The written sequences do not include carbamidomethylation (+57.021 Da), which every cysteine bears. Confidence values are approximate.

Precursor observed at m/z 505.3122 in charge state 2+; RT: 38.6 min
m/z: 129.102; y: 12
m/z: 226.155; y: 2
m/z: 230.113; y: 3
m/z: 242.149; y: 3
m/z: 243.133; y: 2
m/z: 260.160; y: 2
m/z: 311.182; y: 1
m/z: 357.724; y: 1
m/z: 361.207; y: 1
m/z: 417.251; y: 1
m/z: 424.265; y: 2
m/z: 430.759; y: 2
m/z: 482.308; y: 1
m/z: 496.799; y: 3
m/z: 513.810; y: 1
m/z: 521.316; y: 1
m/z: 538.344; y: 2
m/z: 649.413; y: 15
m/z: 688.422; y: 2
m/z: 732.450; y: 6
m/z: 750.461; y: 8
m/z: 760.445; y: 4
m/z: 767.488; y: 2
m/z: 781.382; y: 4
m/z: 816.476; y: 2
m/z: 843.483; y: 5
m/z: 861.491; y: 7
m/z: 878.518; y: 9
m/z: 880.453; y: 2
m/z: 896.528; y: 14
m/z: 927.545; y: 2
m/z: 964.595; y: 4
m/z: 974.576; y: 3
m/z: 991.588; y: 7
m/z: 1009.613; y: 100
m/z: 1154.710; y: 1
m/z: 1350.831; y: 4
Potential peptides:
1. GPRLPKTQL (99%)
Mods: none; Calculated monoisotopic mass: 1008.6080 Da; Share of listed intensity explained: 67%; Taxon: Homo sapiens
Annotation: 242.149 y2-H2O | 243.133 y2-NH3 | 260.160 y2 | 311.182 b3 | 361.207 y3 | 424.265 b4 | 430.759 b8-H2O++ | 496.799 p-NH3++ | 521.316 b5 | 649.413 b6 | 732.450 b7-H2O | 750.461 b7 | 861.491 b8-NH3 | 878.518 b8 | 1009.613 p

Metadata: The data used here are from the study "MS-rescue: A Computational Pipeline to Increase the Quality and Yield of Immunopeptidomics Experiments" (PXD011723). Sample: Homo sapiens. Enzyme field: none; sample not digested. Data were collected on Orbitrap Fusion Lumos.